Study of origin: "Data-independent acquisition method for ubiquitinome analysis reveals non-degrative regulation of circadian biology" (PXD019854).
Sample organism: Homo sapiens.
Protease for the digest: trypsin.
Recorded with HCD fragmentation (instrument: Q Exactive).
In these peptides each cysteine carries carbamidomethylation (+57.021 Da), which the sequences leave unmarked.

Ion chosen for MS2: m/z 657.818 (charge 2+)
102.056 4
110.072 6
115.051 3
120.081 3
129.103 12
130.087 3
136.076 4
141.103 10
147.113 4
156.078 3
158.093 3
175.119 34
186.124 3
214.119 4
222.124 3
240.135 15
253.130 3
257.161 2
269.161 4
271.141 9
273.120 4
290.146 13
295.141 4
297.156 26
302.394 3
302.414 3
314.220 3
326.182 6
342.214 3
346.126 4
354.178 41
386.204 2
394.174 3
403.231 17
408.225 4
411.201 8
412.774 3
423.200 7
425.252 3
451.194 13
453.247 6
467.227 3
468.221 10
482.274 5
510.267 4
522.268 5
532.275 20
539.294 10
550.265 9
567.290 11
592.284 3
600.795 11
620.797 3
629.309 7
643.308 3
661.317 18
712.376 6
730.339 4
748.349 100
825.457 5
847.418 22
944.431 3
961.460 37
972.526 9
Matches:
  (-17.03)-QK(+114.04)NVSEELDR (prob. 0.99)
Molecular formula: C53H87N17O22; Calculated monoisotopic mass: 1313.6212 Da; Backbone bonds with an ion: 8 of 9; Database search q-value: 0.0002; Protein: Splicing factor 3B subunit 3 (SF3B3, Q15393); Stretches of unproven order: Q1-K2
Fragment assignments:
102.056 4 Imm-E
110.072 6 ?
115.051 3 ?
120.081 3 ?
129.103 12 ?
130.087 3 ?
136.076 4 ?
141.103 10 ?
147.113 4 ?
156.078 3 ?
158.093 3 y1-NH3
175.119 34 y1
186.124 3 NV-CO internal
214.119 4 NV internal
222.124 3 ?
240.135 15 ?
253.130 3 ?
257.161 2 ?
269.161 4 ?
271.141 9 ?
273.120 4 y2-NH3
290.146 13 y2
295.141 4 ?
297.156 26 ?
302.394 3 ?
302.414 3 ?
314.220 3 ?
326.182 6 a2
342.214 3 ?
346.126 4 SEE internal
354.178 41 b2
386.204 2 y3-NH3
394.174 3 ?
403.231 17 y3
408.225 4 ?
411.201 8 ?
412.774 3 ?
423.200 7 ?
425.252 3 ?
451.194 13 b3-NH3
453.247 6 ?
467.227 3 ?
468.221 10 b3
482.274 5 ?
510.267 4 ?
522.268 5 ?
532.275 20 y4
539.294 10 a4
550.265 9 b4-NH3
567.290 11 b4
592.284 3 ?
600.795 11 ?
620.797 3 ?
629.309 7 ?
643.308 3 y5-H2O
661.317 18 y5
712.376 6 ?
730.339 4 y6-H2O
748.349 100 y6
825.457 5 ?
847.418 22 y7
944.431 3 y8-NH3
961.460 37 y8
972.526 9 ?